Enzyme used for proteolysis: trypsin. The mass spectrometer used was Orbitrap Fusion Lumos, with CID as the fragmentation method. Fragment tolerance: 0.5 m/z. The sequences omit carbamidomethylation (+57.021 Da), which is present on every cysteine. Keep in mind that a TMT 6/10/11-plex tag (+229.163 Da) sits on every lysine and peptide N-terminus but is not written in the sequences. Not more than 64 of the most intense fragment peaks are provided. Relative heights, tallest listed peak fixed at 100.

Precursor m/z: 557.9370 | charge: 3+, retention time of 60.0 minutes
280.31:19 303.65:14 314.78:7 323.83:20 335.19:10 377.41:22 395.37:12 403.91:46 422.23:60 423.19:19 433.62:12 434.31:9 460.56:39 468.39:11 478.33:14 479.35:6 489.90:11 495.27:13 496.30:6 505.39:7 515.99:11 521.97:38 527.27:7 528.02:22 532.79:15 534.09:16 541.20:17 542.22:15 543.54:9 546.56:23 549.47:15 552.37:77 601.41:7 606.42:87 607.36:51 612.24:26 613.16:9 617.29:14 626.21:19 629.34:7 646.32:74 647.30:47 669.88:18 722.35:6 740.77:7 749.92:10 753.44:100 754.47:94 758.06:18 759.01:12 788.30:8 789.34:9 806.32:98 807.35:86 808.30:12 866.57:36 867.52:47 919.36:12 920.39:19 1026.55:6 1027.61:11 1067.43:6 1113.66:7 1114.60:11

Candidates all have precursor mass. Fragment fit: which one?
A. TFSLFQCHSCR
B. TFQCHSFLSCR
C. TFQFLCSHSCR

Select C (TFQFLCSHSCR).

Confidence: 99%
What each peak is:
280.31,y4++
314.78,y5-H2O++
323.83,y5++
335.19,y2
377.41,b4++
403.91,y6++
422.23,y3
423.19,y3 isotope
460.56,y7++
478.33,b2
479.35,b2 isotope
534.09,y8++
606.42,b3
629.34,y5-NH3
646.32,y5
753.44,b4
788.30,y6-H2O
789.34,y6-NH3
806.32,y6
866.57,b5
919.36,y7
1026.55,b6
1113.66,b7